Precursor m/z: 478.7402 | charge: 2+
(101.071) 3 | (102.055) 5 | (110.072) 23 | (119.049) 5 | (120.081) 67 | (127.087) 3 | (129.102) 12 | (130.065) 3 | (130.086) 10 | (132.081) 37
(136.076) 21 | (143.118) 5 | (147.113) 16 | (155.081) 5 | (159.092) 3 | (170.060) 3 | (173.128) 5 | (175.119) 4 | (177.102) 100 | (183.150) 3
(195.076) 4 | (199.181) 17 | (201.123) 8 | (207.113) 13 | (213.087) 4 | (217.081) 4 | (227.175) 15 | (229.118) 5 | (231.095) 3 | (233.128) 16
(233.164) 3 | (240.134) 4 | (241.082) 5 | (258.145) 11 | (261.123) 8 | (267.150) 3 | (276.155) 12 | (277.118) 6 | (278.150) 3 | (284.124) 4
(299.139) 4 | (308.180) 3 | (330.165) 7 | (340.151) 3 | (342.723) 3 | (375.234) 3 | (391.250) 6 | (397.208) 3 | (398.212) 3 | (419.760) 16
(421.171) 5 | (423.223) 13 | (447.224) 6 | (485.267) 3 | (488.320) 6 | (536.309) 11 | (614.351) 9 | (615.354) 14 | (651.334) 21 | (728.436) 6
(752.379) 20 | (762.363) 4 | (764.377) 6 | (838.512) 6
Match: [Carbamidomethyl]-FTDLFEK - probable
Elemental formula: C45H65N9O14; Monoisotopic mass: 955.4651 Da; Error: +0.8 ppm; Intensity explained: 51%; Cleavages seen: 6 of 6
Annotation:
147.113	y_1
276.155	y_2
423.223	y_3
536.309	y_4
651.334	y_5
752.379	y_6
421.171	b_3
129.102	y_1-18
130.086	y_1-17
258.145	y_2-18
177.102	a_1
278.150	a_2
201.123	internal DL-28
217.081	internal TD
229.118	internal DL
277.118	internal FE
330.165	internal TDL
102.055	Imm-E
120.081	Imm-F

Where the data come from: Organisms in this study: Homo sapiens and Mus musculus. Recorded for this sample: strain: 4T1 (breast cancer cell line); material: exosomes from cell culture supernatant; extract: sequential ultracentrifugation, tryptic digest. For digestion, trypsin was used. Fragmentation was carried out by HCD.